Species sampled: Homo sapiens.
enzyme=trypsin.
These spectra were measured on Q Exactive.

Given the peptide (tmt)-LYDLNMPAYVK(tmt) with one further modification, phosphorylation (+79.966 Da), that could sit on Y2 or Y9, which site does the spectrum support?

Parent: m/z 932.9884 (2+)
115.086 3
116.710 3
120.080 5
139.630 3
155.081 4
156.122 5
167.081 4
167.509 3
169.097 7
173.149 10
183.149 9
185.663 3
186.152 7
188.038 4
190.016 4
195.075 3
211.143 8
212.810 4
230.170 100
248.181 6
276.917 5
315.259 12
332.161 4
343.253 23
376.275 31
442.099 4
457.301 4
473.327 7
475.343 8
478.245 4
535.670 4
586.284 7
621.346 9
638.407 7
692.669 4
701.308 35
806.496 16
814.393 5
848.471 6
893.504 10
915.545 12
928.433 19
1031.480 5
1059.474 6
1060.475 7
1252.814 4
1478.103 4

The modified residue is Y2: (tmt)-LY(ph)DLNMPAYVK(tmt). The ions b3+ at 701.308, y5+ at 806.496 and b5+ at 928.433 fit Y2 and not Y9.

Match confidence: firm, 99%
Fragment ions: 230.170 -> tag ion, 315.259 -> a1+, 332.161 -> internal PAY, 343.253 -> b1+, 376.275 -> y1+, 475.343 -> y2+, 586.284 -> b2+, 638.407 -> y3+, 701.308 -> b3+, 806.496 -> y5+, 814.393 -> b4+, 928.433 -> b5+, 1031.480 -> a6+, 1059.474 -> b6+, 1060.475 -> b6+ isotope